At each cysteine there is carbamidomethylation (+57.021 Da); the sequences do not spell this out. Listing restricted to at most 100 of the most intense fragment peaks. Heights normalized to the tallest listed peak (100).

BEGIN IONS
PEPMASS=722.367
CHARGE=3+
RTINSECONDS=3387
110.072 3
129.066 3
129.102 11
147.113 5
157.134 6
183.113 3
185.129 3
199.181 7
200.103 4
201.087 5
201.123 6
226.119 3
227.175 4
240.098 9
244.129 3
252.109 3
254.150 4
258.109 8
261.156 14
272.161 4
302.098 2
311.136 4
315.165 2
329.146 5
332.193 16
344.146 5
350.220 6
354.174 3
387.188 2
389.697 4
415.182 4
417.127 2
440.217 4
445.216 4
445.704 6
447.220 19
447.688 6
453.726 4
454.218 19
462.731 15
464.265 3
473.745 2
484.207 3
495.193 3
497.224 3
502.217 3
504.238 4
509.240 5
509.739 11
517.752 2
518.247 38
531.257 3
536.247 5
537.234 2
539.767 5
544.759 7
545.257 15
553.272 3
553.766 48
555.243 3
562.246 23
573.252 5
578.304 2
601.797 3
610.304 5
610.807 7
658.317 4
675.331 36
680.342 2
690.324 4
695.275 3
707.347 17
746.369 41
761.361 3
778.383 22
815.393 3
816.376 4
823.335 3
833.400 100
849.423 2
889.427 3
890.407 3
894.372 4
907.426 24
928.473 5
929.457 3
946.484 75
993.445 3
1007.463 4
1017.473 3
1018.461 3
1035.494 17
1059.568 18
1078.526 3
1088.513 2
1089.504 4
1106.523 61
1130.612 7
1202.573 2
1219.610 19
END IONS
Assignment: LVHNNEAQ[Deamidated]QAIISALDDANK
Conf.: firm, 99%
Mods: deamidation on Q8; Theoretical neutral mass: 2164.0760 Da; Intensity explained: 87%; From protein: Outer dynein arm-docking complex subunit 4 (ODAD4, Q96NG3); Protein's organism: Homo sapiens; Observed mass: 2164.079 Da; Order taken from the database: L1-H3
Identified fragments: {"147.113": "y1", "261.156": "y2", "332.193": "y3", "447.220": "y4", "562.246": "y5", "675.331": "y6", "746.369": "y7", "833.400": "y8", "946.484": "y9", "473.745": "y9 2+", "1059.568": "y10", "1130.612": "y11", "350.220": "b3", "464.265": "b4", "578.304": "b5", "707.347": "b6", "354.174": "b6 2+", "778.383": "b7", "389.697": "b7 2+", "907.426": "b8", "454.218": "b8 2+", "1035.494": "b9", "518.247": "b9 2+", "1106.523": "b10", "553.766": "b10 2+", "1219.610": "b11", "610.304": "b11 2+", "129.102": "y1-H2O", "244.129": "y2-NH3", "315.165": "y3-NH3", "815.393": "y8-H2O", "816.376": "y8-NH3", "928.473": "y9-H2O", "929.457": "y9-NH3", "690.324": "b6-NH3", "761.361": "b7-NH3", "890.407": "b8-NH3", "445.216": "b8-H2O 2+", "445.704": "b8-NH3 2+", "1017.473": "b9-H2O", "1018.461": "b9-NH3", "509.240": "b9-H2O 2+", "509.739": "b9-NH3 2+", "1088.513": "b10-H2O", "1089.504": "b10-NH3", "544.759": "b10-H2O 2+", "545.257": "b10-NH3 2+", "1202.573": "b11-NH3", "601.797": "b11-NH3 2+", "1078.526": "a10", "157.134": "internal AI-CO", "183.113": "internal IS-H2O", "185.129": "internal AI", "199.181": "internal II-CO", "200.103": "internal QA", "201.087": "internal EA", "201.123": "internal IS", "227.175": "internal II", "252.109": "internal HN", "254.150": "internal ISA-H2O", "258.109": "internal Q[Deamidated]Q", "272.161": "internal ISA", "302.098": "internal DDA", "329.146": "internal AQ[Deamidated]Q", "344.146": "internal LDD", "387.188": "internal SALD", "415.182": "internal ALDD", "495.193": "internal HNNE", "110.072": "immonium H", "610.807": "b11 2+ isotope"}

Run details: The sample was sourced from Homo sapiens. The digesting enzyme was trypsin. Precursors were fragmented using HCD.